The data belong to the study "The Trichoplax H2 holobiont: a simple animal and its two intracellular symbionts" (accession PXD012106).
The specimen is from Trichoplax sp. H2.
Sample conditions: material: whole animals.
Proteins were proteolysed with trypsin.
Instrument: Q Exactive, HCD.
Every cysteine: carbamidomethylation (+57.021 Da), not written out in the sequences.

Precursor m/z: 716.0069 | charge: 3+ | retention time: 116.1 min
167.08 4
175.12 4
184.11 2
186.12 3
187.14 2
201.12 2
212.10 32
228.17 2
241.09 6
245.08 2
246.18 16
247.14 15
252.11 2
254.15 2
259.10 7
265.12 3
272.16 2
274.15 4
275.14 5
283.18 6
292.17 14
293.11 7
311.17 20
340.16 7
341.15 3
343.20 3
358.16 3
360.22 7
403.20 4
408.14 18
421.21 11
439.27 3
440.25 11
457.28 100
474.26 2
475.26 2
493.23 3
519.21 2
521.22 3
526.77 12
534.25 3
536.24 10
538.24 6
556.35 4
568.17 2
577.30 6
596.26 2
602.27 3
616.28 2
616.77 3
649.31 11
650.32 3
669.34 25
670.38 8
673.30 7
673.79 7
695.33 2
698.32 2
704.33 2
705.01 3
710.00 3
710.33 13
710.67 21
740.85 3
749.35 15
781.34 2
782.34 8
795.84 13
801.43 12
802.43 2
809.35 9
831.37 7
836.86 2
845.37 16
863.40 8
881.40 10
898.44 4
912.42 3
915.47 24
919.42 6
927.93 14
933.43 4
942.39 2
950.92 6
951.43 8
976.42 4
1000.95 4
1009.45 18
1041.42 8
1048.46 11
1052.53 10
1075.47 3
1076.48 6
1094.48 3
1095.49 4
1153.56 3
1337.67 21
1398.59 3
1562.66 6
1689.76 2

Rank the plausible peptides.
KYEDICPSTHNMNVPNVK (confidence 0.99)

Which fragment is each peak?
246.18 y2, 360.22 y3, 457.28 y4, 556.35 y5, 670.38 y6, 801.43 y7, 915.47 y8, 1052.53 y9, 526.77 y9++, 1153.56 y10, 577.30 y10++, 1337.67 y12, 669.34 y12++, 749.35 y13++, 863.40 y15++, 927.93 y16++, 1009.45 y17++, 292.17 b2, 421.21 b3, 536.24 b4, 809.35 b6, 1094.48 b9, 616.28 b10++, 673.30 b11++, 795.84 b13++, 1689.76 b14, 845.37 b14++, 950.92 b16++, 228.17 y2-H2O, 343.20 y3-NH3, 439.27 y4-H2O, 440.25 y4-NH3, 898.44 y8-NH3, 740.85 y13-NH3++, 919.42 y16-NH3++, 1000.95 y17-NH3++, 274.15 b2-H2O, 275.14 b2-NH3, 403.20 b3-H2O, 519.21 b4-NH3, 976.42 b8-NH3, 1076.48 b9-H2O, 836.86 b14-NH3++, 942.39 b16-NH3++, 710.00 precursor-H2O+++, 710.33 precursor-NH3+++, 184.11 int PN-CO, 212.10 int PN, 245.08 int ED, 252.11 int HN, 265.12 int YE-CO, 293.11 int YE, 311.17 int NVP, 358.16 int EDI, 408.14 int YED, 521.22 int YEDI, 710.67 precursor-NH3+++ isotope, 1095.49 b9 isotope